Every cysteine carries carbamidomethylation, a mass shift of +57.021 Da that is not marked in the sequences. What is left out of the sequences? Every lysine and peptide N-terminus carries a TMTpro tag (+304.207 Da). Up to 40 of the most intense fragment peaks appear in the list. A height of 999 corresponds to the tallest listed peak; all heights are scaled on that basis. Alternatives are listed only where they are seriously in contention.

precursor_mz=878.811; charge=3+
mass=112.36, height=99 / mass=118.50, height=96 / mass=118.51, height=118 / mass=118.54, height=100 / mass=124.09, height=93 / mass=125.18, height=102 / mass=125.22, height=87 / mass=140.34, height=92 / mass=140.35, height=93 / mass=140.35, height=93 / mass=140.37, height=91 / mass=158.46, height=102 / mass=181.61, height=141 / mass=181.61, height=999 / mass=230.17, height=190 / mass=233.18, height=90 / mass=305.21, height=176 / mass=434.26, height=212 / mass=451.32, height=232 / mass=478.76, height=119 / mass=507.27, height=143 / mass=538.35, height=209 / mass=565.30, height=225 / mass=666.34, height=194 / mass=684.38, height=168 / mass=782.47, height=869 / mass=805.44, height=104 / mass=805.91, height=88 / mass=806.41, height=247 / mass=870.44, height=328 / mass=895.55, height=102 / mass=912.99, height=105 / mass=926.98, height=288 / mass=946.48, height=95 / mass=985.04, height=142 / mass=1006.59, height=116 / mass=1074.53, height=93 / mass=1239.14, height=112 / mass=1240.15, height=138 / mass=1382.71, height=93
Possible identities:
* EMTPGKDEDQLPFSK (confidence 0.99)
Modifications: only the fixed ones
Chemical formula: C98[13C]21H191N21[15N]6O36S
Cleavages seen: 10 of 14
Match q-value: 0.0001
Protein's organism: Homo sapiens
Neutral mass: 2633.411 Da
Residues the ladder does not order: P4-K6, E8-D9, P12-F13
Matched peaks:
ion	m/z
cleaved tag	305.21
b1	434.26
y1	451.32
y2	538.35
b2	565.30
b3	666.34
b7++	684.38
y4	782.47
b9++	806.41
b10++	870.44
y5	895.55
b11++	926.98
internal PGKDED	946.48
y12++	985.04
y6-NH3	1006.59
y9	1382.71

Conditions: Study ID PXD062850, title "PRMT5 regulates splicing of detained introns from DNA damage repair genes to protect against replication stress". The sample was sourced from Homo sapiens. The sample: material: Merkel cell carcinoma cells. The proteins underwent trypsin digestion. Acquisition details: instrument Orbitrap Eclipse, fragmentation HCD.